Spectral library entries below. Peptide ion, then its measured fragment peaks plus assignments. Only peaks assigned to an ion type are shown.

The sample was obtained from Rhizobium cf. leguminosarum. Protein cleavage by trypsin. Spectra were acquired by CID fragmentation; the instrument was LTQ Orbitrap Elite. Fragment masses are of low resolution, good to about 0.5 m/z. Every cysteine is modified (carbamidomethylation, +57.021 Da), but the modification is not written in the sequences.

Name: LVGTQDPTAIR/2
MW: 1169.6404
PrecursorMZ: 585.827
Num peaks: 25
174.9 36 y1+
185.0 148 a2+
288.1 61 y2+
353.1 35 b4-H2O+
371.1 65 b4+
400.6 82 y7++
479.6 252 y9++
499.3 61 b5+
529.2 140 y10++
557.3 511 y5+
558.3 101 y5+ isotope
576.8 995 precursor-H2O++
596.2 63 b6-H2O+
614.2 155 b6+
672.3 317 y6+
673.3 69 y6+ isotope
694.2 79 b7-NH3+
800.4 329 y7+
801.4 133 y7+ isotope
901.4 57 y8+
902.5 38 y8+ isotope
940.5 83 y9-H2O+
958.5 999 y9+
959.5 434 y9+ isotope
996.4 60 b10+
Confidence in the match: 99%

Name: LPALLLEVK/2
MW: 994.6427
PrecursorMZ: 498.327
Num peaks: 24
211.0 71 b2+
246.0 116 y2+
282.0 78 b3+
357.0 23 y3-H2O+
367.1 43 a4+
395.1 69 b4+
396.0 14 b4+ isotope
441.7 999 y8++
470.2 23 y4-H2O+
488.3 69 y4+
508.2 36 b5+
601.3 137 y5+
602.3 49 y5+ isotope
621.4 34 b6+
714.4 104 y6+
715.4 42 y6+ isotope
750.4 181 b7+
751.4 59 b7+ isotope
785.4 316 y7+
786.4 106 y7+ isotope
849.4 34 b8+
850.5 11 b8+ isotope
882.5 103 y8+
883.5 46 y8+ isotope
Confidence in the match: 99%